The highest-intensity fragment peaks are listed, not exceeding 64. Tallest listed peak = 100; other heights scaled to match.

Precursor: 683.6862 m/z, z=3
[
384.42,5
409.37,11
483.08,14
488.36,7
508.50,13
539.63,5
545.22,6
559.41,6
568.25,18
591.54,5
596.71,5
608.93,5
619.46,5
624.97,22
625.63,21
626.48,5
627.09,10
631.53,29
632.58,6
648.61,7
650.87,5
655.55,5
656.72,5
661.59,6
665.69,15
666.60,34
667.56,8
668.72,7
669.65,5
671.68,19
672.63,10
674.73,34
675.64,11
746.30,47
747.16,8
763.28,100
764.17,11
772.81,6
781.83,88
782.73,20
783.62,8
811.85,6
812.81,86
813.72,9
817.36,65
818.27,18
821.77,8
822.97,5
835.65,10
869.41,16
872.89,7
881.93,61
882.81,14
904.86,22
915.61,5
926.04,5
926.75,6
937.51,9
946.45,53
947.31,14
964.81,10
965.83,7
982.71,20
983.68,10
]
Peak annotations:
781.83,y15^2
817.36,y16^2
881.93,y17^2
946.45,y18^2 or y9-H2O
746.30,y14^2
568.25,y11^2
488.36,b5
Peptide matches:
1. SAEEAADQLGLPVAGIHWGK: very strong
Formula: C91H141N25O29 | Calculated mass: 2048.0327 Da | Mass error: +2.0 ppm | Matched intensity: 30% | Backbone bonds with an ion: 5 of 19 | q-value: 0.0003 | Stretches of unproven order: S1-E3, D7-L9, G10-K20

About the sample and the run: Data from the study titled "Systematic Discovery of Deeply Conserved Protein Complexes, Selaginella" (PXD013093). This one is from Selaginella moellendorffii. Conditions of this sample: run type: fraction series; material: green tissue; extract: native protein extract, size exclusion chromatography; fraction: SEC fraction 20. The protein sample was treated with trypsin for digestion. Measurements were performed with Orbitrap Fusion Lumos as the instrument. MS2 resolution: low (0.5 m/z tolerance).